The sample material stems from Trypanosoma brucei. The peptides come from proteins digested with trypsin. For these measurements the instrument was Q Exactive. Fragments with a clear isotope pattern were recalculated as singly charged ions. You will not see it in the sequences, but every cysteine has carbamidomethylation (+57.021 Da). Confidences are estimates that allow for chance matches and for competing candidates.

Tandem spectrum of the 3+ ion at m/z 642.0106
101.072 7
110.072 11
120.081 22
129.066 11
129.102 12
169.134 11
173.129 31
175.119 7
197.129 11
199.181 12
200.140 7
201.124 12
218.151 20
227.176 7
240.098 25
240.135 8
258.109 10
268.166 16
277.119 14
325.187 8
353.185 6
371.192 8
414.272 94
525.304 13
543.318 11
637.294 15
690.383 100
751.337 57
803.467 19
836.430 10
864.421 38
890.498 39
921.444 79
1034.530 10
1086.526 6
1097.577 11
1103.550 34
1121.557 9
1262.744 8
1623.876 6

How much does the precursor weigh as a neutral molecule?
1923.010 Da, obtained as 3 × (m/z − 1.00728).

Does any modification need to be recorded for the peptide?
The answer is yes: acetylation on the N-terminus.

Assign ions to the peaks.
Imm-Q (101.072); Imm-H (110.072); Imm-F (120.081); y1-H2O (129.102); internal PV-CO (169.134); internal PV (197.129); y2-H2O (200.140); y2-NH3 (201.124); y2 (218.151); b2-H2O (240.098); b2 (258.109); internal PVA (268.166); internal FE (277.119); b3-H2O (353.185); b3 (371.192); y4 (414.272); y5-H2O (525.304); y5 (543.318); b5 (637.294); y6 (690.383); b6 (751.337); y7 (803.467); a7 (836.430); b7 (864.421); y8 (890.498); b8 (921.444); b9 (1034.530); b10-H2O (1103.550); b10 (1121.557)

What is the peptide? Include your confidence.
[+42.0106]-SQLEHNIGLSIFEPVAK
How sure: very high, 99%